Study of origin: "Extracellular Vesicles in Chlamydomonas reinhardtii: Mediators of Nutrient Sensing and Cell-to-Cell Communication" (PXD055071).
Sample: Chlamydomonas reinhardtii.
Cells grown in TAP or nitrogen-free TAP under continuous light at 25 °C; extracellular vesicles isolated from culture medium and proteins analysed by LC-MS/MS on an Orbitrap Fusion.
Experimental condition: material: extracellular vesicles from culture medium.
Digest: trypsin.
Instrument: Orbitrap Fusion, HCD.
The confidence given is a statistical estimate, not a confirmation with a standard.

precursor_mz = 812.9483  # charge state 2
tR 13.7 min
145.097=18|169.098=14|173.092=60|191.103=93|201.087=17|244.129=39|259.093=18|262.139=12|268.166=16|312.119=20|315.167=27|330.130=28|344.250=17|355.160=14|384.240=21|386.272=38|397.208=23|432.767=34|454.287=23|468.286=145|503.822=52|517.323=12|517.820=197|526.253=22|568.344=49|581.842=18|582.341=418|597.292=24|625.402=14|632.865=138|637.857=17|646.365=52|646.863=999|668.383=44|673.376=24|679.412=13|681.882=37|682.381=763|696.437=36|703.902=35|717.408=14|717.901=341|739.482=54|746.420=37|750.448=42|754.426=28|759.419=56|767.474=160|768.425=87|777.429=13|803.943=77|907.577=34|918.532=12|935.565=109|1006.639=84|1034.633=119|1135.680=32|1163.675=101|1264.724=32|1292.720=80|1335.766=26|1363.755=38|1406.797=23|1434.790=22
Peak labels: 191.103 is y2 +TA | 262.139 is y3 +A | 386.272 is b1 +[+229.1629]-R | 625.402 is b4 +PAA | 696.437 is b5 +A | 767.474 is b6 +A | 432.767 is b7++ +P | 935.565 is b8 +A | 468.286 is b8++ | 1034.633 is b9 +V | 517.820 is b9++ | 1163.675 is b10 +E | 582.341 is b10++ | 1292.720 is b11 +E | 646.863 is b11++ | 1363.755 is b12 +A | 682.381 is b12++ | 1434.790 is b13 +A | 717.901 is b13++ | 768.425 is b14++ +T | 173.092 is y2-H2O | 244.129 is y3-H2O | 315.167 is y4-H2O | 679.412 is b5-NH3 | 750.448 is b6-NH3 | 918.532 is b8-NH3 | 637.857 is b11-H2O++ | 673.376 is b12-H2O++ | 759.419 is b14-H2O++ | 739.482 is a6 | 1006.639 is a9 | 1135.680 is a10 | 1264.724 is a11 | 1335.766 is a12 | 1406.797 is a13 | 803.943 is precursor-H2O++ | 169.098 is internal PA | 201.087 is internal EA | 259.093 is internal EE | 268.166 is internal PAV | 312.119 is internal EEA-H2O | 330.130 is internal EEA | 397.208 is internal PAVE | 526.253 is internal PAVEE | 597.292 is internal PAVEEA
Likeliest peptide: [+229.1629]-RPAAAAPAVEEAATA
Conf.: 99%
Chemical formula: C67[13C]4H118N19[15N]O23
Monoisotopic mass: 1623.8783 Da
Precursor mass error: +2.3 ppm
Bond coverage: 12 of 14
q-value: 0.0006
Source protein: Small ribosomal subunit protein eS1 (CHLREDRAFT_168484, A8HS48)
Protein's organism: Chlamydomonas reinhardtii
Observed mass: 1623.882 Da
Peptide ends: one end was not made by the enzyme